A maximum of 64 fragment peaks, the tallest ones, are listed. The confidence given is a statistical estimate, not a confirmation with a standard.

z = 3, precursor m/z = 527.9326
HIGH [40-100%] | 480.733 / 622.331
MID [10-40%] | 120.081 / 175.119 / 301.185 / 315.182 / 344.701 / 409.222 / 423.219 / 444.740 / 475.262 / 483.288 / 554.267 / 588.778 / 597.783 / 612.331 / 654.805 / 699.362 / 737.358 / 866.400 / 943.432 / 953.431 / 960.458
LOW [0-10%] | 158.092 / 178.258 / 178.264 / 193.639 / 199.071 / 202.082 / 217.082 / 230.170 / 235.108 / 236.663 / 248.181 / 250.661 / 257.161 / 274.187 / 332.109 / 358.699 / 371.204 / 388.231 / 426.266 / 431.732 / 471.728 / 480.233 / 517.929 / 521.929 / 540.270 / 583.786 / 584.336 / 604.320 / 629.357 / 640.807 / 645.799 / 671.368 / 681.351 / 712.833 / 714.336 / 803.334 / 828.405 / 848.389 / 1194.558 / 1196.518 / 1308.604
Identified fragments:
175.119	y1
274.187	y2
388.231	y3
475.262	y4
622.331	y5
737.358	y6
866.400	y7
953.431	y8
1196.518	y11
193.639	b1^2+
250.661	b3^2+
629.357	b4
315.182	b4^2+
358.699	b5^2+
423.219	b6^2+
960.458	b7
480.733	b7^2+
554.267	b8^2+
1194.558	b9
597.783	b9^2+
1308.604	b10
654.805	b10^2+
158.092	y1-17
257.161	y2-17
371.204	y3-17
604.320	y5-18
848.389	y7-18
426.266	b2-17
483.288	b3-17
612.331	b4-17
699.362	b5-17
828.405	b6-17
943.432	b7-17
471.728	b7-18^2+
588.778	b9-18^2+
645.799	b10-18^2+
521.929	precursor-18^3+
199.071	int ES-18
202.082	int SN
217.082	int ES
235.108	int FS
332.109	int SED
120.081	imm F
230.170	cleaved tag
Proposed peptide: [TMT6plex]-RGGESEDFSNVR (99%)
Bonds covered: 10 of 11 | Residues whose order the peaks leave open: none

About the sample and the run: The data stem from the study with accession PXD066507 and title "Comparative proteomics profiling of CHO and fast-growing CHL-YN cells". Species: Cricetulus griseus. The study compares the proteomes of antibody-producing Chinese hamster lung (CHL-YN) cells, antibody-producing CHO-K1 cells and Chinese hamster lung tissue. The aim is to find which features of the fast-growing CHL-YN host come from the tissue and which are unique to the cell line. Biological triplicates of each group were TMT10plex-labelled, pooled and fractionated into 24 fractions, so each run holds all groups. Recorded for this sample: tmt channels: CHO-K1-IgG cells, CHL-YN-IgG cells, lung tissue (triplicates); fraction: 23. Proteolytic enzyme: trypsin. The instrument in this experiment was Orbitrap Fusion Lumos; ions were fragmented by HCD.